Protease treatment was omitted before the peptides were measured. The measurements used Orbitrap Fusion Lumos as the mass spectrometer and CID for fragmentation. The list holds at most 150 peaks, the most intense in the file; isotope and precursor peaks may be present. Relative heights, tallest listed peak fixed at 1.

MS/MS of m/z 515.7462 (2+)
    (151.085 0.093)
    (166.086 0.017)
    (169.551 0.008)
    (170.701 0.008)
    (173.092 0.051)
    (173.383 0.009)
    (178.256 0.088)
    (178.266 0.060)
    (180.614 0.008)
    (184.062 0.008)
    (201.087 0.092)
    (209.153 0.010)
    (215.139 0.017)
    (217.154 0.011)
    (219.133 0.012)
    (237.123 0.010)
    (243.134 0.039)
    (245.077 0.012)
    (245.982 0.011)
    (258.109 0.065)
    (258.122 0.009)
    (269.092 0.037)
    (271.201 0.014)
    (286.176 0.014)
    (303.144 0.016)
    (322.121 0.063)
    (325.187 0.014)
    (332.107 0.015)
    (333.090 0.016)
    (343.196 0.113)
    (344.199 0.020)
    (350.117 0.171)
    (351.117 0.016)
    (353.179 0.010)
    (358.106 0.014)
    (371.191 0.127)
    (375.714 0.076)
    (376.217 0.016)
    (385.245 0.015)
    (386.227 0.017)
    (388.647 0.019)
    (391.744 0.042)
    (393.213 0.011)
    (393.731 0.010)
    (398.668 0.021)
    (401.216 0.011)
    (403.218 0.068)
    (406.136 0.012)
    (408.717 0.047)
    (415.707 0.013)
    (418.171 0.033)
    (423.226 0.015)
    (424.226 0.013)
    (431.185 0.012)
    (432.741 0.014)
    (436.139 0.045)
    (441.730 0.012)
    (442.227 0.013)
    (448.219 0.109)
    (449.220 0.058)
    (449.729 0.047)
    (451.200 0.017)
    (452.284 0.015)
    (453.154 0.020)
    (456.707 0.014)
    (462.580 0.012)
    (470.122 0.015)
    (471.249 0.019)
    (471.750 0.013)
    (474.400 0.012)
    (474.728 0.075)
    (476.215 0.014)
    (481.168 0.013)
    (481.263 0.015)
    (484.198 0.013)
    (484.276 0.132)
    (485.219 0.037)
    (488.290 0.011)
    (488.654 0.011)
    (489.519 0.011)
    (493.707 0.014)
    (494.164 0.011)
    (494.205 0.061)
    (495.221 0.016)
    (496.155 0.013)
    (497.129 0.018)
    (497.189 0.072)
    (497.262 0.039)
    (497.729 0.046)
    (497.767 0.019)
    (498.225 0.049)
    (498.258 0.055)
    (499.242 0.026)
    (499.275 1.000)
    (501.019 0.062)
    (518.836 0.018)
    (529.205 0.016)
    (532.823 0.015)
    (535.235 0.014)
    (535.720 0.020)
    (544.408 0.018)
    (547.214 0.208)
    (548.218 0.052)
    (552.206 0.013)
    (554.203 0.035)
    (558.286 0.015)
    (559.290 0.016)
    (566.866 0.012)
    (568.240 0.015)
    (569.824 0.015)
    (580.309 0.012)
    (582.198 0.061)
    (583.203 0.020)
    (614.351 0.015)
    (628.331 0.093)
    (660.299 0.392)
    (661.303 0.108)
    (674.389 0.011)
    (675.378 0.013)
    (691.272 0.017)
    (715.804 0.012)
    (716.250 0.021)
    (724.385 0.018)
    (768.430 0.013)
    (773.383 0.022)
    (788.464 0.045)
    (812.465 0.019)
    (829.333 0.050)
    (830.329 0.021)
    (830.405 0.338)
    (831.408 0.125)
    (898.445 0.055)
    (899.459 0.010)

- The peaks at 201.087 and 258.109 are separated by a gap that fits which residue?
  The gap is 57.022, which matches glycine (G), residue mass 57.021.

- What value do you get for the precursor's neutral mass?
  Result 1029.478 Da; calc: (m/z − 1.00728) × 2.

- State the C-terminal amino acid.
  F (phenylalanine).

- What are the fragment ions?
  * 166.086 = y1
* 173.092 = a2
* 201.087 = b2
* 258.109 = b3
* 303.144 = y2
* 343.196 = a4
* 344.199 = a4 iso1
* 353.179 = b4-H2O
* 371.191 = b4
* 415.707 = y7++
* 418.171 = y3
* 484.276 = b5
* 495.221 = internal IEDH
* 529.205 = y4-H2O
* 547.214 = y4
* 548.218 = y4 iso1
* 660.299 = y5
* 661.303 = y5 iso1
* 773.383 = y6
* 830.405 = y7
* 831.408 = y7 iso1

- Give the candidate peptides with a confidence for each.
  AEGLIEDHF (confident)

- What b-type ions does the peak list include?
  b2, b3, b4 and b5.

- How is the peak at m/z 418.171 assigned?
  That peak, m/z 418.171, is y3: the last 3 residues (DHF), charge 1+.

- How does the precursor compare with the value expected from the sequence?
  Calculation gives m/z 515.7456, hence an error of +1.1 ppm.

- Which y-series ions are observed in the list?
  y1, y2, y3, y4, y5, y6 and y7.